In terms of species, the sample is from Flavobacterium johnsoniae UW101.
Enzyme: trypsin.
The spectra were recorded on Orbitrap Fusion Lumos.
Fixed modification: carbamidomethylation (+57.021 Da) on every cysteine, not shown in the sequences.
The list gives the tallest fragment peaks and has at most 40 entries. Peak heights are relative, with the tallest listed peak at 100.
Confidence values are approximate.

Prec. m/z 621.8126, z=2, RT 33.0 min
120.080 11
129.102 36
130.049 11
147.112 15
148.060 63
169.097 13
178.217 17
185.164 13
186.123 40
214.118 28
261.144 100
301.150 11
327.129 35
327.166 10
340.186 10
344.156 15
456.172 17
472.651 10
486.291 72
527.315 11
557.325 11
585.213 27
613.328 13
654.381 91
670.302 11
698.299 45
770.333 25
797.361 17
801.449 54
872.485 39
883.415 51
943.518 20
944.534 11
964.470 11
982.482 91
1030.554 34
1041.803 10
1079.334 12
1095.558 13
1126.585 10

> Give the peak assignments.
148.060 y1, 261.144 y2, 186.123 b2, 770.333 b7, 883.415 b8, 982.482 b9, 1095.558 b10, 130.049 y1-H2O, 169.097 b2-NH3, 964.470 b9-H2O, 327.129 internal-PND, 456.172 internal-PNDE, 585.213 internal-PNDEE, 698.299 internal-PNDEEL

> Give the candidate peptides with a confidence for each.
1) GKPNDEELVLE 99%

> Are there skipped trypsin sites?
No missed cleavages.

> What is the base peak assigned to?
What appears at m/z 261.144 is y2, namely the last 2 residues (LE), charge 1+.

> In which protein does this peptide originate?
SSS sodium solute transporter superfamily (Fjoh_2962, A5FFN6), residues 564 to 574.

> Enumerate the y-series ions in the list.
y1 and y2.